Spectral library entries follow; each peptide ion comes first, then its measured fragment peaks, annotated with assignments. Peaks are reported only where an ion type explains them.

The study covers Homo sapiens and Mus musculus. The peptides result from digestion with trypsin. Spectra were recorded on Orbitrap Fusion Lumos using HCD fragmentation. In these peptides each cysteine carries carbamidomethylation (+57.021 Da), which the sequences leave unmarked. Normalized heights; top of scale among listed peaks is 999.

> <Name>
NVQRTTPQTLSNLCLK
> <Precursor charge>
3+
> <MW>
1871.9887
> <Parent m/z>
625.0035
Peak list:
147.113	65 y1
173.129	47 int LS-28
186.124	570 a2
201.124	49 int LS
214.119	147 b2
226.119	181 int PQ
260.197	65 y2
309.156	89 int TPQ-18
327.167	69 int TPQ
341.686	74 b6-18^2
420.228	168 y3
463.247	71 b8^2
475.198	36 int SNLC
487.262	48 int QRTT
498.280	45 b4
504.766	125 b9-18^2
513.771	137 b9^2
533.312	107 y4
561.306	37 b10-18^2
578.313	115 y10-18^2
578.809	131 y10-17^2
587.319	224 y10^2
599.327	81 b5
647.355	193 y5
672.379	114 a6
682.365	56 b6-18
683.349	87 b6-17
700.374	857 b6
734.387	999 y6
766.415	75 y13^2
821.438	172 y14-18^2
821.937	236 y14-17^2
830.446	593 y14^2
847.471	432 y7
925.485	193 b8
930.505	42 y8-18
948.518	659 y8
1008.521	102 b9-18
1026.532	140 b9
1059.551	71 y9-17
1076.575	67 y9
1173.629	132 y10
$$$$
Posterior probability: 0.99

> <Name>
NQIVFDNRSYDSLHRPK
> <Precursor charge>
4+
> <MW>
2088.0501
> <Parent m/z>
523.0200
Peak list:
147.113	62 y1
185.165	304 int IV-28
213.160	110 int IV
226.082	241 b2-17
242.150	172 int QI
243.109	439 b2
244.166	104 y2
269.167	168 y4^2
356.193	105 b3
369.224	221 y6^2
400.267	90 y3
458.241	427 y11^3
496.583	122 y12^3
537.325	320 y4
545.606	553 y13^3
578.628	774 y14^3
578.963	999 y14^3 M+1
616.324	254 y15^3
616.657	353 y15^3 M+1
686.857	240 y11^2
737.440	115 y6
744.370	266 y12^2
809.396	124 y13-17^2
817.904	845 y13^2
818.405	945 y13^2 M+1
867.438	288 y14^2
$$$$
Posterior probability: 0.99

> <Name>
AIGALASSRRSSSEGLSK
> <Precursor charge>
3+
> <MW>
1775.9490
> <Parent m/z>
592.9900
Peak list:
147.113	62 y1
157.134	276 a2
185.129	54 b2
216.135	30 y2-18
234.145	89 y2
242.150	38 b3
285.193	14 a4
313.188	21 b4
404.251	26 y4
492.292	12 b10^2
531.617	30 y16^3
569.312	106 y17^3
586.988	145 precursor-18^3
640.832	11 y12^2
667.838	27 y13-17^2
676.350	43 y13^2
687.361	65 b14^2
715.871	109 b15^2
724.377	41 y14-17^2
759.900	12 y15-17^2
768.410	45 y15^2
772.413	253 b16^2
787.916	119 y16-18^2
788.411	202 y16-17^2
796.921	999 y16^2
806.924	44 b17-18^2
815.929	277 b17^2
853.464	48 y17^2
$$$$
Posterior probability: 0.99

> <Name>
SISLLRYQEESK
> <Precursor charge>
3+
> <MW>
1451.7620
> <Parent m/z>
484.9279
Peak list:
147.113	34 y1
173.129	633 a2
201.124	81 b2
216.135	23 y2-18
234.145	117 y2
288.156	10 b3
345.177	21 y3-18
363.188	18 y3
470.309	17 int SLLR
492.231	13 y4
526.773	66 y8^2
583.315	71 y9^2
617.826	53 y10-18^2
626.831	999 y10^2
683.373	14 y11^2
783.352	17 y6
1035.512	12 y8-17
1052.537	17 y8
$$$$
Posterior probability: 0.99

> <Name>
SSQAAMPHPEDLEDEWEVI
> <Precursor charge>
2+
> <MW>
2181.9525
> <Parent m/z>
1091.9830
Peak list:
159.092	999 immonium W
231.171	195 y2
287.135	102 int SQA
303.131	118 b3
374.168	183 b4
427.193	107 b5-18
445.173	119 int EWE
445.205	329 b5
576.243	205 b6
810.356	150 b8
819.342	184 b15^2
976.901	204 b17^2
977.404	270 b17^2 M+1
1151.469	127 b11
1393.606	299 b13
1508.617	344 b14
1607.713	142 y13
1637.672	799 b15
1638.677	964 b15 M+1
1823.743	172 b16
1824.744	310 b16 M+1
$$$$
Posterior probability: 0.99